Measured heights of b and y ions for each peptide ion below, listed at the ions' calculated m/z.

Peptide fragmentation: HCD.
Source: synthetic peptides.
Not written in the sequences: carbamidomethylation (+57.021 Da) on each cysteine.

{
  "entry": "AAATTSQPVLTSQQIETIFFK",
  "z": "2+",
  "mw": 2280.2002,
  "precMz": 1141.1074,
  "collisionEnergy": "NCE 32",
  "mz": [143.081, 147.113, 214.119, 294.181, 315.166, 416.214, 441.250, 503.246, 554.334, 631.305, 655.381, 784.424, 825.959, 827.426, 897.508, 940.510, 1025.567, 1153.625, 1240.657, 1341.705, 1454.789, 1553.857, 1650.910, 1778.969, 1866.001, 1967.048],
  "abundance": [13, 8, 18, 20, 24, 17, 35, 8, 12, 17, 25, 21, 7, 4, 11, 3, 11, 10, 27, 39, 21, 4, 100, 4, 5, 3],
  "label": ["b2", "y1", "b3", "y2", "b4", "b5", "y3", "b6", "y4", "b7", "y5", "y6", "y14++", "b9", "y7", "b10", "y8", "y9", "y10", "y11", "y12", "y13", "y14", "y15", "y16", "y17"]
}

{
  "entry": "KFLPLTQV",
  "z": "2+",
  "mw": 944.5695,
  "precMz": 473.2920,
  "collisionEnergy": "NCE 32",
  "mz": [118.086, 243.657, 246.145, 276.171, 300.199, 347.193, 350.723, 389.255, 460.277, 486.307, 557.329, 599.392, 670.413, 700.439, 828.498],
  "abundance": [43, 4, 22, 9, 1, 19, 5, 100, 2, 57, 34, 76, 3, 30, 22],
  "label": ["y1", "b4++", "y2", "b2", "b5++", "y3", "b6++", "b3", "y4", "b4", "y5", "b5", "y6", "b6", "b7"]
}

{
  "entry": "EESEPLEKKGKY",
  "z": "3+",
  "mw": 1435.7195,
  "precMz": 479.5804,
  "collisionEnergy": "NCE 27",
  "mz": [182.081, 259.092, 312.197, 376.719, 433.261, 481.787, 495.293, 546.308, 589.824, 623.388, 628.330, 654.346, 752.430, 865.514, 962.567],
  "abundance": [1, 2, 3, 1, 3, 100, 2, 5, 41, 2, 3, 3, 3, 1, 3],
  "label": ["y1", "b2", "y5++", "y6++", "y7++", "y8++", "y4", "y9++", "y10++", "y5", "b11++", "y11++", "y6", "y7", "y8"]
}

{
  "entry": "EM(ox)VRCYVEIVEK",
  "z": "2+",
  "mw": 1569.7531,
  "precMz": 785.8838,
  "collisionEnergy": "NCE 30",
  "mz": [147.113, 276.155, 375.224, 477.712, 488.308, 542.234, 598.776, 617.350, 721.363, 855.349, 954.417, 1083.460, 1196.544, 1295.612, 1424.655],
  "abundance": [57, 89, 65, 16, 31, 95, 33, 8, 16, 6, 29, 100, 65, 59, 37],
  "label": ["y1", "y2", "y3", "b7++", "y4", "b8++", "b9++", "y5", "y11++", "b6", "b7", "b8", "b9", "b10", "b11"]
}

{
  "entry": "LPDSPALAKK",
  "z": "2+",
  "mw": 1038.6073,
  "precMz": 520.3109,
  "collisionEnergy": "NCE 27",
  "mz": [147.113, 211.144, 275.208, 326.171, 346.245, 413.203, 415.243, 463.769, 581.293, 627.419, 714.451, 765.414, 829.478, 893.509, 926.531],
  "abundance": [5, 5, 2, 3, 2, 3, 3, 100, 1, 9, 8, 2, 19, 3, 12],
  "label": ["y1", "b2", "y2", "b3", "y3", "b4", "y8++", "y9++", "b6", "y6", "y7", "b8", "y8", "b9", "y9"]
}

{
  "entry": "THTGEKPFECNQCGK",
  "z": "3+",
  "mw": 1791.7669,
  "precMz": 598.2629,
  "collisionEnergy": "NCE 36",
  "mz": [147.113, 204.134, 239.114, 340.162, 364.165, 376.190, 449.725, 492.223, 526.226, 570.234, 606.266, 634.282, 654.321, 715.312, 727.314, 766.297, 777.837, 895.340, 1042.408, 1139.461, 1267.556],
  "abundance": [8, 17, 100, 10, 24, 5, 2, 6, 6, 9, 9, 7, 3, 2, 3, 25, 10, 20, 16, 51, 2],
  "label": ["y1", "y2", "b2", "b3", "y3", "b7++", "b8++", "y4", "b5", "y9++", "y5", "y10++", "b6", "b12++", "y12++", "y6", "y13++", "y7", "y8", "y9", "y10"]
}